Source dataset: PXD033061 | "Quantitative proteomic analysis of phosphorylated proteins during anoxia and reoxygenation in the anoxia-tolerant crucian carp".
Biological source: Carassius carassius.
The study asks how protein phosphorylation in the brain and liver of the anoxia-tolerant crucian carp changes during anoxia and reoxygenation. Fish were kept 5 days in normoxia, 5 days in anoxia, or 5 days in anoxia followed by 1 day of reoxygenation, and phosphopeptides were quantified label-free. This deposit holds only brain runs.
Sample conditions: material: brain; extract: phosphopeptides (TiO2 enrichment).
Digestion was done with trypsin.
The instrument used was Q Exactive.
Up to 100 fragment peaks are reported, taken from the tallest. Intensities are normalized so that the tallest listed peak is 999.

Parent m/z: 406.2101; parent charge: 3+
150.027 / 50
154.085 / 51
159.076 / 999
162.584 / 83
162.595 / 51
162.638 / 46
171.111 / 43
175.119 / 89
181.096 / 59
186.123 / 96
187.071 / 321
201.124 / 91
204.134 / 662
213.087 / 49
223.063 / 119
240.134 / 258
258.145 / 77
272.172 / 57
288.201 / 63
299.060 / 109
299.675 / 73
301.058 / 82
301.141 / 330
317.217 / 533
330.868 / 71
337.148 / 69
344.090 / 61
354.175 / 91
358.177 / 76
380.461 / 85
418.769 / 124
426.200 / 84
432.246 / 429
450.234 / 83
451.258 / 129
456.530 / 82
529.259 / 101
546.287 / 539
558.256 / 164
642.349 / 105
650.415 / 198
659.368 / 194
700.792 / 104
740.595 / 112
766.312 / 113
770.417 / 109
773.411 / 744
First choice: DAEKNLNDLGK (0.99)
Modified residues: none; Bonds covered: 8 of 10; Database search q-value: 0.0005; Measured neutral mass: 1215.608 Da
Fragment matches: a2 (159.076) | int LG (171.111) | y2-H2O (186.123) | b2 (187.071) | y2 (204.134) | int EK-H2O (240.134) | int EK (258.145) | y3 (317.217) | b4-H2O (426.200) | y4 (432.246) | y8²⁺ (451.258) | y5-NH3 (529.259) | y5 (546.287) | b5 (558.256) | y6-NH3 (642.349) | y6 (659.368) | y7 (773.411)